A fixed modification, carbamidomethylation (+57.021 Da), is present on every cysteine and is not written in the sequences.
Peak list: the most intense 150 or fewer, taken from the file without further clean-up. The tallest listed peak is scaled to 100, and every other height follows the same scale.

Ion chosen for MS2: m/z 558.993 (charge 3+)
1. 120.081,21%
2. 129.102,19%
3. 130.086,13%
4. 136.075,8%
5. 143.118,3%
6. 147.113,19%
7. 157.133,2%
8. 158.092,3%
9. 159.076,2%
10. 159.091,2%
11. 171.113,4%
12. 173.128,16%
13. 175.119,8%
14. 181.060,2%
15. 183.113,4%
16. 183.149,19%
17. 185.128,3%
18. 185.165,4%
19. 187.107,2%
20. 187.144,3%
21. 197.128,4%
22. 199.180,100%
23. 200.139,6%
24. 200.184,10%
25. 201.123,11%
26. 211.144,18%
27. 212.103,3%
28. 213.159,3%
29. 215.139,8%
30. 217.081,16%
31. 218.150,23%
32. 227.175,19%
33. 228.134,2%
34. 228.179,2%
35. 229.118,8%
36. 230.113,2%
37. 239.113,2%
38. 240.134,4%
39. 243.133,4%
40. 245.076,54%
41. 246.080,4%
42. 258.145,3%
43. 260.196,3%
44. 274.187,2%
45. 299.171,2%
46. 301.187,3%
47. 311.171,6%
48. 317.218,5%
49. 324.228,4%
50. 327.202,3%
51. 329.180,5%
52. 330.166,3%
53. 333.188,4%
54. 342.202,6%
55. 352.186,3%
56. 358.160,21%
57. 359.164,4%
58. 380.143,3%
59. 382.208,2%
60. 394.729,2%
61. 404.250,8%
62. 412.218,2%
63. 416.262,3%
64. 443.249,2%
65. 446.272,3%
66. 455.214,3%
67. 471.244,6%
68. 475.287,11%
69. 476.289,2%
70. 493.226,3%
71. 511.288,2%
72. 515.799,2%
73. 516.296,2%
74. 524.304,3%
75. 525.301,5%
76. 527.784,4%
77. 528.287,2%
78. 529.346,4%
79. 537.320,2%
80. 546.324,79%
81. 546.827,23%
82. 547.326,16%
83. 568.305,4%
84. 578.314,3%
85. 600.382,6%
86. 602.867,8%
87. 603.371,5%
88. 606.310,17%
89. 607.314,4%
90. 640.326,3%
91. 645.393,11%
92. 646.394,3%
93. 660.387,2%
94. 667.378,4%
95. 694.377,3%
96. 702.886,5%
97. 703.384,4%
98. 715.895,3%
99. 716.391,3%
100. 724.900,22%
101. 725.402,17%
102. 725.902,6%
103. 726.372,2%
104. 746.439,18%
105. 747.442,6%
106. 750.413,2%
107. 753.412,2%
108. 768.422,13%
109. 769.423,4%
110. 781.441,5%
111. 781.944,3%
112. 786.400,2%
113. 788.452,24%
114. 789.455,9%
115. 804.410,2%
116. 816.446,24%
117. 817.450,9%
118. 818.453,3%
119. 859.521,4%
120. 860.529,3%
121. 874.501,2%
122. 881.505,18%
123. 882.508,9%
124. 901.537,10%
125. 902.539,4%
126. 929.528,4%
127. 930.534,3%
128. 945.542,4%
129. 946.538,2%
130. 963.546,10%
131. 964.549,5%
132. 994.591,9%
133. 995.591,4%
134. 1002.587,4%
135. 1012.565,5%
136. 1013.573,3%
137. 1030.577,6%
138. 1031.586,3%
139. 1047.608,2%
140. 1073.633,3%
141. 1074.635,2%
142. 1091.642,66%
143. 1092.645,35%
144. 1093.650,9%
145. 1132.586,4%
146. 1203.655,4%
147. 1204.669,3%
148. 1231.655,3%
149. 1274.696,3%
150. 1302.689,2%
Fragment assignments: -
Assignment: none found
Observed mass: 1673.957 Da

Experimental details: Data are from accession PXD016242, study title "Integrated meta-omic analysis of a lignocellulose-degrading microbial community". Recorded for this sample: organism: SEM1b microbial consortium (Ruminiclostridium thermocellum, Coprothermobacter proteolyticus, Methanothermobacter thermautotrophicus and others); material: cells from culture; medium: spruce cellulose medium; time: 18 h. Proteins were subjected to digestion with trypsin. MS/MS on Q Exactive, fragmentation by HCD.